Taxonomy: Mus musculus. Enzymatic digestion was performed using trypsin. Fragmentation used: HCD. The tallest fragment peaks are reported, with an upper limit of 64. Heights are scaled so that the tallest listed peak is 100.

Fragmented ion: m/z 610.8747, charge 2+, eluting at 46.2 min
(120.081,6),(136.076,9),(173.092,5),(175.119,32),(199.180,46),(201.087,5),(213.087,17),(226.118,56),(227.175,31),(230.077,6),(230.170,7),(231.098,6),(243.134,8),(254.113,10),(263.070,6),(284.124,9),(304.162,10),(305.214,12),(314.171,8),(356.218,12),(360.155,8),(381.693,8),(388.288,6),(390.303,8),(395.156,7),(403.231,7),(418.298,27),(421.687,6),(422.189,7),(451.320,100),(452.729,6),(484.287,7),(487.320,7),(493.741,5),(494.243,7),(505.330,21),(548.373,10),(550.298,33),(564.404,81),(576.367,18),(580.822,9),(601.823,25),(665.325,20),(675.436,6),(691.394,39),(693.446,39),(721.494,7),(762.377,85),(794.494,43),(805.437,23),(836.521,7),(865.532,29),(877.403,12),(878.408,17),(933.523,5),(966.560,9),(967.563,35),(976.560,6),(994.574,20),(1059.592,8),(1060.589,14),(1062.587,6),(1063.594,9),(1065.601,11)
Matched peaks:
199.180  a2
227.175  b2
305.214  cleaved tag
314.171  LEA internal
356.218  b3
451.320  y1
564.404  y2
675.436  y3-H2O
693.446  y3
794.494  y4
865.532  y5
976.560  y6-H2O
994.574  y6
Matches:
  LLEATELK(tmtpro): high
Elemental formula: C49[13C]7H98N10[15N]2O17
Calculated monoisotopic mass: 1219.7348 Da
Precursor error: +0.0 ppm
Intensity explained: 37%
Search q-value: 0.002
Species: Mus musculus
Neutral mass: 1219.735 Da